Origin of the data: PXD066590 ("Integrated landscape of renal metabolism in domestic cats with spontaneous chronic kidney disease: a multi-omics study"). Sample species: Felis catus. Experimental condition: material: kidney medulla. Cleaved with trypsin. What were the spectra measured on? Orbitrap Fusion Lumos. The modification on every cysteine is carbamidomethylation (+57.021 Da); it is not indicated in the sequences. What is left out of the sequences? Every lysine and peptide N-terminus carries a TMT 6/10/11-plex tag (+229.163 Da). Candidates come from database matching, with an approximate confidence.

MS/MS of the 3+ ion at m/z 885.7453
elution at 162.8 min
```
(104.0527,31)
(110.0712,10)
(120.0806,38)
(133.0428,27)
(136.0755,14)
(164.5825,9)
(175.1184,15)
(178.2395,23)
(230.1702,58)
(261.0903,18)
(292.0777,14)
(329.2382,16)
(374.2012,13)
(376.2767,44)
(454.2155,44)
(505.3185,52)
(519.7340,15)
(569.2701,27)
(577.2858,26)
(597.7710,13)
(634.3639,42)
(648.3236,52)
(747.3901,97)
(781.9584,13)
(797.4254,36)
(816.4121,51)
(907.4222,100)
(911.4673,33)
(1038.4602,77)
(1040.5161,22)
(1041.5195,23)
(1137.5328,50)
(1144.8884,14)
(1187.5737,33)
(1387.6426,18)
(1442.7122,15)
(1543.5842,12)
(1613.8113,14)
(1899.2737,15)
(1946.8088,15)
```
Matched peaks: imm. M = 104.0527, imm. F = 120.0806, imm. C(cam) = 133.0428, imm. Y = 136.0755, intact tag = 230.1702, internal ME = 261.0903, internal CM = 292.0777, y1 = 376.2767, y2 = 505.3185, b3 = 577.2858, y3 = 634.3639, b4 = 648.3236, b5 = 747.3901, y4 = 797.4254, b6 = 907.4222, y5 = 911.4673, b7 = 1038.4602, y6 = 1040.5161, y6 isotope = 1041.5195, b8 = 1137.5328, y7 = 1187.5737
Suggested sequence: SMEAVCMVMEAFENYEEK, probability 0.99
Monoisotopic mass: 2654.2142 Da | Backbone bonds with an ion: 13 of 17 | Protein: VWFA domain-containing protein (VWA8, A0ABI7Y807) | Location: 1739-1756 | Protein's organism: Felis catus | Order not fixed by the main ion series: S1-E3, M9-A11